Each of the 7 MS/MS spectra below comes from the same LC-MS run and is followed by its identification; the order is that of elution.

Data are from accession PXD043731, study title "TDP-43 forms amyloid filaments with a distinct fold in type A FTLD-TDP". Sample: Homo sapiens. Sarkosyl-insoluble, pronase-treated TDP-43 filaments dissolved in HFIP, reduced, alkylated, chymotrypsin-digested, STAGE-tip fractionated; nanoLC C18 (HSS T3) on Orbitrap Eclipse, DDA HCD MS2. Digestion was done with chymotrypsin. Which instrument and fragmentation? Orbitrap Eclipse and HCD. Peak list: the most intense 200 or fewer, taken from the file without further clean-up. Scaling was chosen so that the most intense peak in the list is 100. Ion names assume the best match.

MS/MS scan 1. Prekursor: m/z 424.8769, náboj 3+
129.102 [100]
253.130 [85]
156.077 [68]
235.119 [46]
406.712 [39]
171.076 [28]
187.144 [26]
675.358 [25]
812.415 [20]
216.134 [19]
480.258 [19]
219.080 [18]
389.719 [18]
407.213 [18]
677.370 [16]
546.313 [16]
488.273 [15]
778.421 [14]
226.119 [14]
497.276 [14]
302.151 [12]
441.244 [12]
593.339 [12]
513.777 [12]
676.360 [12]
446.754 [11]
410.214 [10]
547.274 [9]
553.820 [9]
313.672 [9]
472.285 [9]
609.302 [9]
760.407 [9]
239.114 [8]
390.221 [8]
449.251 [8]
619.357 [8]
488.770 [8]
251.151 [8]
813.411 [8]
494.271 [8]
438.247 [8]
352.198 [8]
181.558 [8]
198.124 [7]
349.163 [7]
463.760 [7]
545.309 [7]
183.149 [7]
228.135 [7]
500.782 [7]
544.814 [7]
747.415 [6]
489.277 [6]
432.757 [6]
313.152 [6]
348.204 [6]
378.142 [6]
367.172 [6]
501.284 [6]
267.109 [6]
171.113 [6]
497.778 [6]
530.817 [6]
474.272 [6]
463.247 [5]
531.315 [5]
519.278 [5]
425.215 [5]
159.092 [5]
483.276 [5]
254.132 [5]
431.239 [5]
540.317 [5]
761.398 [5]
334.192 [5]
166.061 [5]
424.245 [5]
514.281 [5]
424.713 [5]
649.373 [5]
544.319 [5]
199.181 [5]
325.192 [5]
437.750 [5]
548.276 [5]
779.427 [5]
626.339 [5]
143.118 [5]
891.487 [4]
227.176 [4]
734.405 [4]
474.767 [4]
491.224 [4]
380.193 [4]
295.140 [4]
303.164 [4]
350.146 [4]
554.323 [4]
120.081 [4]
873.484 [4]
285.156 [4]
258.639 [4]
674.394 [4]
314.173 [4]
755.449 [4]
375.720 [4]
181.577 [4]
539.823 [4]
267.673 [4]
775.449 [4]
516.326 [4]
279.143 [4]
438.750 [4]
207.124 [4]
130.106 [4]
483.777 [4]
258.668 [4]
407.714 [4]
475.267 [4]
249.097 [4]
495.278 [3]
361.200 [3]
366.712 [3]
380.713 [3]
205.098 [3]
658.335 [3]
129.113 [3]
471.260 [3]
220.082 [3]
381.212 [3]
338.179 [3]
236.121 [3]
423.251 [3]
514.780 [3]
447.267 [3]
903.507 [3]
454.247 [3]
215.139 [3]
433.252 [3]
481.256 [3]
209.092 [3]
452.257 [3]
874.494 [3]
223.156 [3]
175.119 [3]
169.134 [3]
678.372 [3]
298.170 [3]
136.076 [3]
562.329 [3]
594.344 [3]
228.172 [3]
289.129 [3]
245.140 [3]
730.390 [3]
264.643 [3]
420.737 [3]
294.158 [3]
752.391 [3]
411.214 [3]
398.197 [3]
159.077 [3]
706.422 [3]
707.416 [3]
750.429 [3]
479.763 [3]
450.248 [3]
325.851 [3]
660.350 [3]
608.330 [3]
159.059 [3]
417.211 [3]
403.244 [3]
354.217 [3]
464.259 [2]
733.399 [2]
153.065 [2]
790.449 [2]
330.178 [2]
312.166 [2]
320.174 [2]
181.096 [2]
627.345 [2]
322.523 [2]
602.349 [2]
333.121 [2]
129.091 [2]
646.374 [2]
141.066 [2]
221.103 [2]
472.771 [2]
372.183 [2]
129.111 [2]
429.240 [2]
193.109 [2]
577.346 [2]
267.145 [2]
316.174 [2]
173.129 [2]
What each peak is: [(205.098, "y1"), (361.200, "y2"), (546.313, "y4"), (675.358, "y5"), (338.179, "y5++"), (812.415, "y6"), (406.712, "y6++"), (463.247, "y7++"), (513.777, "y8++"), (658.335, "y5-NH3"), (398.197, "y6-NH3++"), (454.247, "y7-H2O++"), (219.080, "a2"), (129.113, "Imm-R"), (159.092, "Imm-W"), (220.082, "a2 iso1"), (407.213, "y6++ iso1"), (407.714, "y6++ iso2"), (514.281, "y8++ iso1"), (514.780, "y8++ iso2"), (676.360, "y5 iso1")]
Candidate peptides:
- DMTIHEGKRW (90%)

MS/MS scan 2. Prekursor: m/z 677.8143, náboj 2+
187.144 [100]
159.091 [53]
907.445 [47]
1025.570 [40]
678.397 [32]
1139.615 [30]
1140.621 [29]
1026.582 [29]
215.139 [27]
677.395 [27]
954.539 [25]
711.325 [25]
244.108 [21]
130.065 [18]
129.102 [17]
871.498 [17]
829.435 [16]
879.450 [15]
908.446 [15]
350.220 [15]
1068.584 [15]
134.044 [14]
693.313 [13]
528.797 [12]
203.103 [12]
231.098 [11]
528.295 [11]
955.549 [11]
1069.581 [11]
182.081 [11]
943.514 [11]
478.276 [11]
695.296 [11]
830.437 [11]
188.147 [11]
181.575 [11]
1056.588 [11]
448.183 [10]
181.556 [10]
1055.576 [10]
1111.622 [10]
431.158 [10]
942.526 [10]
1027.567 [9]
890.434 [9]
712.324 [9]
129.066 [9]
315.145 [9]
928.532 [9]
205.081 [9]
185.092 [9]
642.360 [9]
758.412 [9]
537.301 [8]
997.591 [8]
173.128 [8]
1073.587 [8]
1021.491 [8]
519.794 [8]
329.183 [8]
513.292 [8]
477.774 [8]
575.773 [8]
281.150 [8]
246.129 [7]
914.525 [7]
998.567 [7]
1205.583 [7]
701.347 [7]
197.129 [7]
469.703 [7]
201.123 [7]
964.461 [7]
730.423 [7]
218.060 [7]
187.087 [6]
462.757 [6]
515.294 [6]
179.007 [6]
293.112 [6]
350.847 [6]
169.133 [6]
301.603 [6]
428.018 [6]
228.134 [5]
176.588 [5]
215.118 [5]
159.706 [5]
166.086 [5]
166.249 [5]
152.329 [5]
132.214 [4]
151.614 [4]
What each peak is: [(134.044, "y1"), (205.081, "y2"), (448.183, "y4"), (350.220, "b3"), (711.325, "b6"), (907.445, "b8"), (575.773, "b10++"), (693.313, "b6-H2O"), (890.434, "b8-NH3"), (879.450, "a8"), (159.091, "Imm-W"), (712.324, "b6 iso1"), (908.446, "b8 iso1")]
Candidate peptides:
- VIHC[Carbamidomethyl]NSPVWGAD (90%)

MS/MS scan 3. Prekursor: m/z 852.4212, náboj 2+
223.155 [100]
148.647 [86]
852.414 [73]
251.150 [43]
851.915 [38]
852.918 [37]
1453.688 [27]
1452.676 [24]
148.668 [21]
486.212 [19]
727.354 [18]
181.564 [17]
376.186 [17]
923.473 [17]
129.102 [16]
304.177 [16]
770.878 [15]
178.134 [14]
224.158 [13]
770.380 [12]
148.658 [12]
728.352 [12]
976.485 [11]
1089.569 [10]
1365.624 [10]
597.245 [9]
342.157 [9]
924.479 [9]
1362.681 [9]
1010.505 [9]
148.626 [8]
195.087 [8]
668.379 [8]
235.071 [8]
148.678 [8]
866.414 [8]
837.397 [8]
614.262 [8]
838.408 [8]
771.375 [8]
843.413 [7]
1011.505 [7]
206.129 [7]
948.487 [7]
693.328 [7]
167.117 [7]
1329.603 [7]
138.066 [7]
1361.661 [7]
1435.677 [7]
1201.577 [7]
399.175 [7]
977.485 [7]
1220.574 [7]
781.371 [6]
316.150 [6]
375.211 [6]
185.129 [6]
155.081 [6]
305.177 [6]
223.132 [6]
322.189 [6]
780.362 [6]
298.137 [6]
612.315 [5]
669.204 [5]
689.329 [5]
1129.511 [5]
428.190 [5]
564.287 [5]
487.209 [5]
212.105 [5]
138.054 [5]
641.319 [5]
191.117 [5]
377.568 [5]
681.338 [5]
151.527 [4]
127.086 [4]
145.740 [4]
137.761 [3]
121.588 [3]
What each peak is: [(342.157, "y2"), (399.175, "y3"), (486.212, "y4"), (614.262, "y5"), (727.354, "y6"), (923.473, "y8"), (1010.505, "y9"), (1452.676, "y13"), (251.150, "b2"), (322.189, "b3"), (564.287, "b5"), (693.328, "b6"), (780.362, "b7"), (976.485, "b9"), (1089.569, "b10"), (1361.661, "b13"), (681.338, "b13++"), (597.245, "y5-NH3"), (1435.677, "y13-NH3"), (304.177, "b3-H2O"), (223.155, "a2"), (948.487, "a9"), (843.413, "p-NH3++"), (851.915, "p++"), (185.129, "internal IA"), (195.087, "internal GH"), (224.158, "a2 iso1"), (305.177, "b3-H2O iso1"), (728.352, "y6 iso1"), (781.371, "b7 iso1"), (852.414, "p++ iso1"), (852.918, "p++ iso2"), (924.479, "y8 iso1"), (977.485, "b9 iso1"), (1011.505, "y9 iso1"), (1453.688, "y13 iso1")]
Candidate peptides:
- HIAQNESPVLQSGHW selected as M+1 (99%)

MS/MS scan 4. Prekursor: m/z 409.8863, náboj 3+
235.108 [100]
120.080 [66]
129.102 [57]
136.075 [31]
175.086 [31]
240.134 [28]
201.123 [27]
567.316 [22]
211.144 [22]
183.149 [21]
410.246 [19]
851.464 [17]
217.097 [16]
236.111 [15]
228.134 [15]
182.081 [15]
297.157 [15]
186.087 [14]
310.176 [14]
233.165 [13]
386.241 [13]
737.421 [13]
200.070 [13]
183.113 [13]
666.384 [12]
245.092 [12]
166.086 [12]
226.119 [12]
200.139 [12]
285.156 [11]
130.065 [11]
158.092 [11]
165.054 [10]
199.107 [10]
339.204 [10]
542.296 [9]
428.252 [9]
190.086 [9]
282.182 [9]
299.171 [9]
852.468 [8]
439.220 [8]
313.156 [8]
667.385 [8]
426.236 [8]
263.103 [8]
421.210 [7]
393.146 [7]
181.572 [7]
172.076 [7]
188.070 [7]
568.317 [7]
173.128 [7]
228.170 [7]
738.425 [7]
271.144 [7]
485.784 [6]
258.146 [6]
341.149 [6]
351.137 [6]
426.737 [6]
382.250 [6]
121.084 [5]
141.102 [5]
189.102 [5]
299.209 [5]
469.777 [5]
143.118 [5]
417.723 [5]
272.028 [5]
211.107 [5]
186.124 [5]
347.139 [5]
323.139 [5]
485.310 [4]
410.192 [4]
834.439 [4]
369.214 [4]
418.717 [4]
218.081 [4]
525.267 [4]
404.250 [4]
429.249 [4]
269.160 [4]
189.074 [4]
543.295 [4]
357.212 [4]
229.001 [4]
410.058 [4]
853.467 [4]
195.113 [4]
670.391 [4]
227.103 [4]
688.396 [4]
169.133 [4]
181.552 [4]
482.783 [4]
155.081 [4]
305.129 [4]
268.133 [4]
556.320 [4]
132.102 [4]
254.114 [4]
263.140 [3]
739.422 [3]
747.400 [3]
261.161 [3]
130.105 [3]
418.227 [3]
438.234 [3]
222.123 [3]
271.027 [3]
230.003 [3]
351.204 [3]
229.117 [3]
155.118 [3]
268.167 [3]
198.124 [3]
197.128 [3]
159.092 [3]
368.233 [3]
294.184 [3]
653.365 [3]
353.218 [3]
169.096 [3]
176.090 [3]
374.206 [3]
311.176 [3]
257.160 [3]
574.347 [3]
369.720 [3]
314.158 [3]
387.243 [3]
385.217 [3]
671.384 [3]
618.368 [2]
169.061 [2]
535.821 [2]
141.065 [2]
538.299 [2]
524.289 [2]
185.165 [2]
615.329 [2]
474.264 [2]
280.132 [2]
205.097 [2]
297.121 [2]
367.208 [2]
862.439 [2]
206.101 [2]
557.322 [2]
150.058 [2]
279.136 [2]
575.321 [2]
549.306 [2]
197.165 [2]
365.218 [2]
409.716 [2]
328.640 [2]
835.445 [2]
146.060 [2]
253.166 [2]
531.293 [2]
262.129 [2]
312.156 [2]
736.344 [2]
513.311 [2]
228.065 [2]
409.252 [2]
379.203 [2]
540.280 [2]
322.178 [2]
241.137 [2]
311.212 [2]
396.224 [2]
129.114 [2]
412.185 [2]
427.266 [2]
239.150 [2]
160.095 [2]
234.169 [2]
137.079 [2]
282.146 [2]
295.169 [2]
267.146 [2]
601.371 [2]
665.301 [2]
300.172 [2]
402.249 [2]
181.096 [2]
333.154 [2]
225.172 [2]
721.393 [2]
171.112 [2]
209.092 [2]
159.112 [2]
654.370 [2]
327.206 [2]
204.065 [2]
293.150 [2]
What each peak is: [(182.081, "y1"), (310.176, "y2"), (439.220, "y3"), (567.316, "y4"), (666.384, "y5"), (737.421, "y6"), (369.214, "y6++"), (851.464, "y7"), (426.236, "y7++"), (482.783, "y8++"), (263.103, "b2"), (293.150, "y2-NH3"), (421.210, "y3-H2O"), (211.107, "y3-H2O++"), (549.306, "y4-H2O"), (834.439, "y7-NH3"), (417.723, "y7-NH3++"), (474.264, "y8-NH3++"), (245.092, "b2-H2O"), (235.108, "a2"), (285.156, "internal NAV"), (299.171, "internal INA"), (299.209, "internal AVK"), (339.204, "internal VKE-H2O"), (357.212, "internal VKE"), (368.233, "internal KEK-H2O"), (386.241, "internal KEK"), (428.252, "internal AVKE"), (485.310, "internal VKEK"), (120.080, "Imm-F"), (136.075, "Imm-Y"), (121.084, "Imm-F iso1"), (137.079, "Imm-Y iso1"), (236.111, "a2 iso1"), (300.172, "internal INA iso1"), (387.243, "internal KEK iso1"), (418.227, "y7-NH3++ iso1"), (426.737, "y7++ iso1"), (568.317, "y4 iso1"), (667.385, "y5 iso1"), (738.425, "y6 iso1"), (739.422, "y6 iso2"), (835.445, "y7-NH3 iso1"), (852.468, "y7 iso1"), (853.467, "y7 iso2")]
Candidate peptides:
- DFINAVKEKY selected as M+1 (99%)

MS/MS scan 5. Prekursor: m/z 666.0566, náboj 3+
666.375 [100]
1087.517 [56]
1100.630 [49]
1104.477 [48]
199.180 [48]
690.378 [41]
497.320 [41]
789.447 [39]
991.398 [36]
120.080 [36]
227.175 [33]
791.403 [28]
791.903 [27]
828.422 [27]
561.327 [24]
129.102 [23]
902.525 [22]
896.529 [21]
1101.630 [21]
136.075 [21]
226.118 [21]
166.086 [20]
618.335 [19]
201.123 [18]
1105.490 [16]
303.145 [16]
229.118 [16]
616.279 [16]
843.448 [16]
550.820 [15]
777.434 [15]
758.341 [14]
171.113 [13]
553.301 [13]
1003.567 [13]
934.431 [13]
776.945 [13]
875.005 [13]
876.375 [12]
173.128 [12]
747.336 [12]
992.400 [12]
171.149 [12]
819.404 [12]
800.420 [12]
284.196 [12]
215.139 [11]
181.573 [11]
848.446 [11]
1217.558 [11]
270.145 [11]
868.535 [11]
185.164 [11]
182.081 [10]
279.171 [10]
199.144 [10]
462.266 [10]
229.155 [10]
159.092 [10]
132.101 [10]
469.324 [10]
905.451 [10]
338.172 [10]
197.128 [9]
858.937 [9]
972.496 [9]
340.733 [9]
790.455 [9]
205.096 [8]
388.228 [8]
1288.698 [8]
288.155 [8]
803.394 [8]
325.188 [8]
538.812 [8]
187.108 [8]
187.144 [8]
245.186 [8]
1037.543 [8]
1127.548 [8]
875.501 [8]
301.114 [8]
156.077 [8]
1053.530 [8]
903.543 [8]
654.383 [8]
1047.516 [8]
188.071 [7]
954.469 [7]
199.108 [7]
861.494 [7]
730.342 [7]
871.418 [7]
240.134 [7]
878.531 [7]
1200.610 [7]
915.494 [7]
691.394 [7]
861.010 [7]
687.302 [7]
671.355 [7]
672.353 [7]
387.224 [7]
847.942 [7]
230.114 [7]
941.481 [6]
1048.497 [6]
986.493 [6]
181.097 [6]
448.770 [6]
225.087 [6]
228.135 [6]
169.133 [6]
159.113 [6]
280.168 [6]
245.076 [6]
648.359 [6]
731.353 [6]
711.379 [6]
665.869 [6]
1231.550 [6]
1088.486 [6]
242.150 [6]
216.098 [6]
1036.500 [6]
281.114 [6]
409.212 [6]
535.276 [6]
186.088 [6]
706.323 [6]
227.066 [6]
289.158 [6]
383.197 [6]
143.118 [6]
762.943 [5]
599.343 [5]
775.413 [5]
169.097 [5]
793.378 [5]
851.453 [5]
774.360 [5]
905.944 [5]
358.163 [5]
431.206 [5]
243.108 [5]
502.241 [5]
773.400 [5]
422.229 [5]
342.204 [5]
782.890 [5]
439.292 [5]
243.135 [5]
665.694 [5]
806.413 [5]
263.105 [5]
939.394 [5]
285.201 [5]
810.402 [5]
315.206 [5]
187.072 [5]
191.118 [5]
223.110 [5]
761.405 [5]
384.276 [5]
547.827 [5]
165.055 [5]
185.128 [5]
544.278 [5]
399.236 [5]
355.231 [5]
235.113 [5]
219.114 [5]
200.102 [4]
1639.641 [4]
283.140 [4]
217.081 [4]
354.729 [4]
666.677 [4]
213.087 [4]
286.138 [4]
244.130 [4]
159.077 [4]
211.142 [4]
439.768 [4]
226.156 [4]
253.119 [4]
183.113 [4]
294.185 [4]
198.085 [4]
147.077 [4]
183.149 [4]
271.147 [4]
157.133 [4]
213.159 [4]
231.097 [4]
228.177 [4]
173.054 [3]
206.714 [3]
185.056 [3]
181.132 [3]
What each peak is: [(132.101, "y1"), (462.266, "y4"), (561.327, "y5"), (690.378, "y6"), (789.447, "y7"), (902.525, "y8"), (1003.567, "y9"), (1100.630, "y10"), (550.820, "y10++"), (1288.698, "y12"), (384.276, "b3"), (354.729, "b6++"), (896.529, "b8"), (448.770, "b8++"), (547.827, "b10++"), (201.123, "y2-H2O"), (878.531, "b8-H2O"), (439.768, "b8-H2O++"), (538.812, "b10-H2O++"), (868.535, "a8"), (790.455, "y7 iso1"), (1101.630, "y10 iso1")]
Candidate peptides:
- RKVPQVSTPTLVEVSRSL (98%)

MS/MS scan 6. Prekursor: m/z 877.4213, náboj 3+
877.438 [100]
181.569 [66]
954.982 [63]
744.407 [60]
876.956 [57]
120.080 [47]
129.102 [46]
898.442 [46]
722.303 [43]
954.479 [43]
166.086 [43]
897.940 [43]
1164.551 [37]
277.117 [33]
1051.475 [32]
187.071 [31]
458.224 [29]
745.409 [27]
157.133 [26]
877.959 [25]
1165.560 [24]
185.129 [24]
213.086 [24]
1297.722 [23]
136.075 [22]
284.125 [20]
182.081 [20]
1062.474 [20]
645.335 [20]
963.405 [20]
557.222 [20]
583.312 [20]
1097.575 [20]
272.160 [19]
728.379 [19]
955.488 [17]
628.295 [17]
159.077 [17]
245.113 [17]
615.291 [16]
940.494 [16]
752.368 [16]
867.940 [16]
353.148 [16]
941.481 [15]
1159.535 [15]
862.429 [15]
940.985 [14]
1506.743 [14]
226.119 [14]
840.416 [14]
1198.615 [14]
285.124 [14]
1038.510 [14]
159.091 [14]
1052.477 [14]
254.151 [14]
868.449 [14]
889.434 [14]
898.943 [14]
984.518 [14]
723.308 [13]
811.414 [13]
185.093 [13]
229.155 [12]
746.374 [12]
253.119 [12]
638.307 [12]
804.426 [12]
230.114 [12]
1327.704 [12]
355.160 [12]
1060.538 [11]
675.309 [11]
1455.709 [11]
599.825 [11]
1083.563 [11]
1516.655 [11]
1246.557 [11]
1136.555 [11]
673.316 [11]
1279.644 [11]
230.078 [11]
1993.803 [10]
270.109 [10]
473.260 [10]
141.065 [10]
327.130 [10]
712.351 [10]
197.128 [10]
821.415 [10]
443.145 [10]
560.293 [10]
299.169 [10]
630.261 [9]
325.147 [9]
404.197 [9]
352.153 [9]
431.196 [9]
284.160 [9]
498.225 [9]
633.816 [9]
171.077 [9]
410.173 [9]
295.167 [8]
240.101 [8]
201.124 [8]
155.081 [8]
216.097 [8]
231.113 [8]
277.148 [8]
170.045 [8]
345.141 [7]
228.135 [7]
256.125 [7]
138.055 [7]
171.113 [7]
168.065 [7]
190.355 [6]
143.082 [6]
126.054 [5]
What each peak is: [(166.086, "y1"), (352.153, "y3"), (722.303, "y7"), (185.129, "b2"), (272.160, "b3"), (645.335, "b7"), (744.407, "b8"), (728.379, "b15++"), (840.416, "b17++"), (897.940, "b18++"), (954.479, "b19++"), (277.117, "y2-H2O"), (254.151, "b3-H2O"), (889.434, "b18-NH3++"), (1159.535, "b24-NH3++"), (157.133, "a2"), (216.097, "internal GTG"), (270.109, "internal PDG"), (284.160, "internal PVS"), (345.141, "internal GTGE"), (557.222, "internal PDGTGE"), (583.312, "internal PVSEGL"), (120.080, "Imm-F"), (723.308, "y7 iso1"), (745.409, "b8 iso1"), (898.442, "b18++ iso1"), (898.943, "b18++ iso2"), (954.982, "b19++ iso1"), (955.488, "b19++ iso2")]
Candidate peptides:
- ALSMGGKVPVSEGLEHSDLPDGTGEF selected as M+1 (90%)

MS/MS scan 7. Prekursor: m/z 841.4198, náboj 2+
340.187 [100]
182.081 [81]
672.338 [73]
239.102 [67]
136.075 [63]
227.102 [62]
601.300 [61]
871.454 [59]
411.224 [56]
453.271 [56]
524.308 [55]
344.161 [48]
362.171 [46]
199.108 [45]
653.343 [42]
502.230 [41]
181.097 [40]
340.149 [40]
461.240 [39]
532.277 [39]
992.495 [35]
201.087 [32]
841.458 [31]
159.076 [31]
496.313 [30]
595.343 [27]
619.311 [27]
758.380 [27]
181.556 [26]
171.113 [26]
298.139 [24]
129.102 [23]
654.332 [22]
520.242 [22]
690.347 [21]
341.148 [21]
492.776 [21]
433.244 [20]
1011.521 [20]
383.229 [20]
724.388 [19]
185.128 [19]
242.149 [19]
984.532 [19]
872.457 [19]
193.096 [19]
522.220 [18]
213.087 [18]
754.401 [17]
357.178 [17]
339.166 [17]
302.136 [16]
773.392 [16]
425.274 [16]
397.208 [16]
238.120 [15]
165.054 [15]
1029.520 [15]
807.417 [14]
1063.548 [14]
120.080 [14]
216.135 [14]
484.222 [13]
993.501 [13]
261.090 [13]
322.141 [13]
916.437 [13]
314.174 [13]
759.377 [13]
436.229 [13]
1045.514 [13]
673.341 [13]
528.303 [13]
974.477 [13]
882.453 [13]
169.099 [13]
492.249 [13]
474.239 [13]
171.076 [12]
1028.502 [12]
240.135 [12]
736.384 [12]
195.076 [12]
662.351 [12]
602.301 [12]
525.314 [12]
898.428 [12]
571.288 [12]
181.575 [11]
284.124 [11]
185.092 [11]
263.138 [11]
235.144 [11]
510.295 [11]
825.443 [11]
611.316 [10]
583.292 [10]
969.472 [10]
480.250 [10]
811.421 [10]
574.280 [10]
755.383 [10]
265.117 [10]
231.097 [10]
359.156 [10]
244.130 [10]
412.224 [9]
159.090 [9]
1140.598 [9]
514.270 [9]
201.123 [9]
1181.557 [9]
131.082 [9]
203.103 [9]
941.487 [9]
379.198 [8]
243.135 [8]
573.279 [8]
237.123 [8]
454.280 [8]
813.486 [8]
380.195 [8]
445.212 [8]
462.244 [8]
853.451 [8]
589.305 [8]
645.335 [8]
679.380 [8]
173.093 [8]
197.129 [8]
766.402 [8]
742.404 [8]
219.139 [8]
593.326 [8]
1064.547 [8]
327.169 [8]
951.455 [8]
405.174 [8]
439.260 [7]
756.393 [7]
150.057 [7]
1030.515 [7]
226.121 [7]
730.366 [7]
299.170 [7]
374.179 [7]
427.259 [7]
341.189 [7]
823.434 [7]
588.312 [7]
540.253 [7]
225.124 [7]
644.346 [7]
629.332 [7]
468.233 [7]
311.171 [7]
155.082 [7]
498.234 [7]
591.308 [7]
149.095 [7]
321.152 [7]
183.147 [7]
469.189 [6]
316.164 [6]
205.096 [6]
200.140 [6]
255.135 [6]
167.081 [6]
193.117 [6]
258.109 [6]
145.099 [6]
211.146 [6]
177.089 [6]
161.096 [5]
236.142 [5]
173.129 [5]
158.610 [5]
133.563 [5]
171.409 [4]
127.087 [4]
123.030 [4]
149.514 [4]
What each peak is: [(182.081, "y1"), (239.102, "y2"), (340.149, "y3"), (469.189, "y4"), (766.402, "y7"), (992.495, "y9"), (1063.548, "y10"), (159.076, "b2"), (357.178, "b4"), (520.242, "b5"), (619.311, "b6"), (690.347, "b7"), (916.437, "b9"), (1029.520, "b10"), (322.141, "y3-H2O"), (522.220, "y5-H2O"), (974.477, "y9-H2O"), (1045.514, "y10-H2O"), (238.120, "b3-H2O"), (339.166, "b4-H2O"), (502.230, "b5-H2O"), (601.300, "b6-H2O"), (672.338, "b7-H2O"), (898.428, "b9-H2O"), (1011.521, "b10-H2O"), (131.082, "a2"), (492.249, "a5"), (662.351, "a7"), (284.124, "internal AET-H2O"), (298.139, "internal APE"), (302.136, "internal AET"), (314.174, "internal IAE"), (340.187, "internal PEI"), (344.161, "internal PTY-H2O"), (359.156, "internal AETG"), (362.171, "internal PTY"), (397.208, "internal VAPE"), (411.224, "internal APEI"), (453.271, "internal PEII"), (461.240, "internal PTYV"), (524.308, "internal PEIIA"), (532.277, "internal PTYVA"), (629.332, "internal PTYVAP"), (136.075, "Imm-Y"), (341.189, "internal PEI iso1"), (412.224, "internal APEI iso1"), (462.244, "internal PTYV iso1"), (525.314, "internal PEIIA iso1"), (602.301, "b6-H2O iso1"), (673.341, "b7-H2O iso1"), (993.501, "y9 iso1"), (1030.515, "b10 iso1"), (1064.547, "y10 iso1")]
Candidate peptides:
- GTPTYVAPEIIAETGY (99%)